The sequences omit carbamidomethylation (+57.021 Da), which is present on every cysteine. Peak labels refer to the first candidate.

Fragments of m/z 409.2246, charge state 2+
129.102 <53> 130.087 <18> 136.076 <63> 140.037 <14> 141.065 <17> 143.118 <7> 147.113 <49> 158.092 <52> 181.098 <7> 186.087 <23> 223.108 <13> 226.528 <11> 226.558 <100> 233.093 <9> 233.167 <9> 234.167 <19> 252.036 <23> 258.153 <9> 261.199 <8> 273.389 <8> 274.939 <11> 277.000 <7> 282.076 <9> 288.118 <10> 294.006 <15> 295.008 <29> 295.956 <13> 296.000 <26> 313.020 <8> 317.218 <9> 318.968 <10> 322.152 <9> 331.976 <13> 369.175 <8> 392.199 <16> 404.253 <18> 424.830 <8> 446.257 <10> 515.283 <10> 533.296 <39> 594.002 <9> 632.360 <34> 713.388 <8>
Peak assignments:
y1-H2O+: 129.102
y1-NH3+: 130.087
y1+: 147.113
a2+: 158.092
b2+: 186.087
int. ESA: 288.118
y3+: 317.218
y4+: 404.253
y5-H2O+: 515.283
y5+: 533.296
y6+: 632.360
Top candidate: NAVESAVK [near certain]
Monoisotopic mass: 816.4341 Da
Share of listed intensity explained: 38%
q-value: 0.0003
Observed mass: 816.435 Da

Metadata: This one is from Fervidobacterium pennivorans DSM 9078. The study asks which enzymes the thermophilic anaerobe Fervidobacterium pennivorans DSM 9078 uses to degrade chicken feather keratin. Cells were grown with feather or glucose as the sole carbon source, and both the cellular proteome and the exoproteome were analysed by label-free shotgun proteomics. Sample details: strain: DSM 9078; genome: CP003260. Proteins were cut into peptides with trypsin. Data acquired on Orbitrap Exploris 480.